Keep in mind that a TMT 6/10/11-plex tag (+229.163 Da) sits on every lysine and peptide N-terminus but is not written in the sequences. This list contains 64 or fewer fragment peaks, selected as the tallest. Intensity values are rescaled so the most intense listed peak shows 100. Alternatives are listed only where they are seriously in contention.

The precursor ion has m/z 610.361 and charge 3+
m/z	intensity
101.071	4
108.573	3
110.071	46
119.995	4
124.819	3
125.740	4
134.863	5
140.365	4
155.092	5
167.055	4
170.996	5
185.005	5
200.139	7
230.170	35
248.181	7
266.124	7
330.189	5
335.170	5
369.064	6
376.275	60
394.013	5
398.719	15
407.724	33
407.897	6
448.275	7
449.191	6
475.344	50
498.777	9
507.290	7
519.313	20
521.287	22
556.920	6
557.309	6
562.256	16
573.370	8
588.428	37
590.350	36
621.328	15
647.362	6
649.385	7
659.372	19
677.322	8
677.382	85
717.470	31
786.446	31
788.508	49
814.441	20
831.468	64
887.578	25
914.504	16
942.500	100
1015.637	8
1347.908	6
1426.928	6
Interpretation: FAAASHQVAELVK
Est. probability: 99%
Modified residues: only the fixed ones | Formula: C78[13C]8H139N19[15N]2O22 | Calculated monoisotopic mass: 1828.0613 Da | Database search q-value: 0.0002 | Observed mass: 1828.061 Da | Stretches of unproven order: F1-A2
Labelled peaks: 376.28 y1 | 475.34 y2 | 588.43 y3 | 717.47 y4 | 788.51 y5 | 887.58 y6 | 1015.64 y7 | 448.28 b2 | 519.31 b3 | 590.35 b4 | 677.38 b5 | 814.44 b6 | 407.72 b6 2+ | 942.50 b7 | 521.29 b8 2+ | 621.33 b10 2+ | 659.37 b5-H2O | 398.72 b6-H2O 2+ | 649.39 a5 | 786.45 a6 | 914.50 a7 | 266.12 int(HQ) | 101.07 Q immonium | 110.07 H immonium | 230.17 cleaved tag

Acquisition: The biological source of the sample is Canis lupus familiaris. Time-resolved APEX2 proximity proteomics of ZO-1 in MDCK-II cells after a calcium switch, to follow how tight junction composition changes during belt assembly. Samples are compared with the calcium-depleted state (time zero) using TMT10plex labelling. Protease for the digest: trypsin. Acquisition was done on Orbitrap Fusion Lumos.